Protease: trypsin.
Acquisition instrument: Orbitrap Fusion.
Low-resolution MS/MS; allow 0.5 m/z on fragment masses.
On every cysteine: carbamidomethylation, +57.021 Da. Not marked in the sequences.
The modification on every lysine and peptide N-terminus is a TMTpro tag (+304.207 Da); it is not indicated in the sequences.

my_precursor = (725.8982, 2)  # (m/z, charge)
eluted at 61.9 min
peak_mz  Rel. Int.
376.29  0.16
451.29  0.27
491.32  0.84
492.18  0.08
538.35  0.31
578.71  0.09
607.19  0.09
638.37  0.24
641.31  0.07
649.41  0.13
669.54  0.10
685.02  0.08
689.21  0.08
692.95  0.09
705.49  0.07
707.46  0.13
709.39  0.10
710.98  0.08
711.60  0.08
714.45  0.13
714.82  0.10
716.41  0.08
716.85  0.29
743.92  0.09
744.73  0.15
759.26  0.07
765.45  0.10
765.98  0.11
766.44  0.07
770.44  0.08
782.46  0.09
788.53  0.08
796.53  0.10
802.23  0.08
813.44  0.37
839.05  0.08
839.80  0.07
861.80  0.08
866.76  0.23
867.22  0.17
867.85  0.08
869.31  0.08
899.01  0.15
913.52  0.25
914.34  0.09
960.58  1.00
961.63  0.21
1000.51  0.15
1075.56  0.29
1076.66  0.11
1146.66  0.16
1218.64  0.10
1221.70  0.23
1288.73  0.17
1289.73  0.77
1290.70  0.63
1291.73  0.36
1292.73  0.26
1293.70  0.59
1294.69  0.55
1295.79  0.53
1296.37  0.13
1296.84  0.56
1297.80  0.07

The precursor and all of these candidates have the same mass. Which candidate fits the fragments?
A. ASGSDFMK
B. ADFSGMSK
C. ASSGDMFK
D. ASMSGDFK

Answer: B

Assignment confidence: 99%
Annotation: 376.29 = b1, 451.29 = y1, 491.32 = b2, 492.18 = b2 iso1, 538.35 = y2, 638.37 = b3, 669.54 = y3, 707.46 = b4-H2O, 709.39 = y4-NH3, 716.85 = prec-H2O++, 782.46 = b5, 813.44 = y5, 913.52 = b6, 914.34 = b6 iso1, 960.58 = y6, 961.63 = y6 iso1, 1000.51 = b7, 1075.56 = y7, 1076.66 = y7 iso1